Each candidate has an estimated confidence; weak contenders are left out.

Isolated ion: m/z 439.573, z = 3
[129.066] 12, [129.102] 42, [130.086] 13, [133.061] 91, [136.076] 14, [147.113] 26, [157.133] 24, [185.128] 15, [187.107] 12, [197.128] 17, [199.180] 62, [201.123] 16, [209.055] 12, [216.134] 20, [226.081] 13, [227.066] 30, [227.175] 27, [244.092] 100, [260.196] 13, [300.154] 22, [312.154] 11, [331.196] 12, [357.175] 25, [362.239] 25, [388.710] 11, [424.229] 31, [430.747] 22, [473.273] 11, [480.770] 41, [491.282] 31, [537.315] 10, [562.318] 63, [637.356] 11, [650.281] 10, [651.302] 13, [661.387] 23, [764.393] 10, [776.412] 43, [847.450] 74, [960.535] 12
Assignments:
mz,ion
244.09,b2
847.45,y8
562.32,y5
199.18,internal IL-CO
776.41,y7
129.10,y1-H2O
480.77,y9++
424.23,y8++
491.28,y4
227.07,b2-NH3
227.18,internal IL
147.11,y1
362.24,y3
357.18,b3
157.13,internal LA-CO
661.39,y6
300.15,internal LAD
216.13,internal SK
185.13,internal LA
226.08,b2-H2O
130.09,y1-NH3
960.54,y9
331.20,y6++
388.71,y7++
473.27,y4-H2O
537.32,y10++
Rank 1: DQILADVAESKK
Confidence: near certain
PTMs: none | Formula: C56H97N15O21 | Matched intensity: 75% | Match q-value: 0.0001 | Neutral mass: 1315.697 Da | Order taken from the database: D1-Q2, S10-K11

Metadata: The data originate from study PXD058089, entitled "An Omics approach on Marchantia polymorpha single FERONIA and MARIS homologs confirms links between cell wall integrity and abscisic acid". The sample originates from Marchantia polymorpha. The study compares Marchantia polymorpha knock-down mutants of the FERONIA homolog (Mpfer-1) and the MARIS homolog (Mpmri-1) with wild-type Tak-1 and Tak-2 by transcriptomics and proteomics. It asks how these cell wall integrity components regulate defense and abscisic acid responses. Sample details: run type: fraction series; material: thallus with rhizoids; pooled conditions: Tak-1, Tak-2, Mpfer-1, Mpmri-1; extract: strong cation exchange fractionation; fraction: SCX fraction 6. Enzymatic digestion was performed using trypsin. Acquisition details: instrument Q Exactive Plus, fragmentation HCD.